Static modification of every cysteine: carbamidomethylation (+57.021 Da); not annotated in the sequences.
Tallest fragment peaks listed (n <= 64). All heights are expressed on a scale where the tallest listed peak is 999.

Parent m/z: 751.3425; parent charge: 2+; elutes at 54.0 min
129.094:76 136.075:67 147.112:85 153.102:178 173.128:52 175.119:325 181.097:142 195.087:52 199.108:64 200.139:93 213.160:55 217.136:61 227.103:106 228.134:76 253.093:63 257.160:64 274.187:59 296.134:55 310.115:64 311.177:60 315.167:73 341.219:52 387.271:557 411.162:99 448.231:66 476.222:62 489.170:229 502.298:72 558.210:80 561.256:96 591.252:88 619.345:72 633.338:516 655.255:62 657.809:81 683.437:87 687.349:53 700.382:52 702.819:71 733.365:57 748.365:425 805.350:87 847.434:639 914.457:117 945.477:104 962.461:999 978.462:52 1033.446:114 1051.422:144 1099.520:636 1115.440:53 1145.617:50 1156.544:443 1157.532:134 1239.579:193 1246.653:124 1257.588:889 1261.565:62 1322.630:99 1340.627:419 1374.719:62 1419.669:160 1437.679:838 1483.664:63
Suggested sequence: PM(+15.99)TGHDVDMDLVR - confident
Formula: C61H100N18O22S2 | Calculated monoisotopic mass: 1500.6701 Da | Precursor error: +0.2 ppm | Bonds covered: 12 of 12 | Residues the ladder does not order: none
Ion assignments:
y1 175.119
b2-CH4SO 181.097
int(GH) 195.087
int(LV) 213.160
int(HD) 253.093
y2-NH3 257.160
y2 274.187
int(TGH) 296.134
int(GHD) 310.115
y3 387.271
int(TGHD) 411.162
b5-CH4SO 476.222
y4 502.298
b10++ 558.210
b6-CH4SO 591.252
y5 633.338
b6 655.255
y12++ 702.819
y6 748.365
b8-CH4SO 805.350
y7 847.434
y8 962.461
y9 1099.520
y10 1156.544
y11-H2O 1239.579
y11 1257.588
y12-CH4SO 1340.627

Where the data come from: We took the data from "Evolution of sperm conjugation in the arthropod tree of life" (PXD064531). Recorded for this sample: organism: Cuerna striata; material: spermatostyles (pooled from several males); extract: SDS-PAGE gel slice, in-gel tryptic digest; fraction: gel slice 2. Enzymatic digestion was performed using trypsin. Run on Orbitrap Fusion Lumos.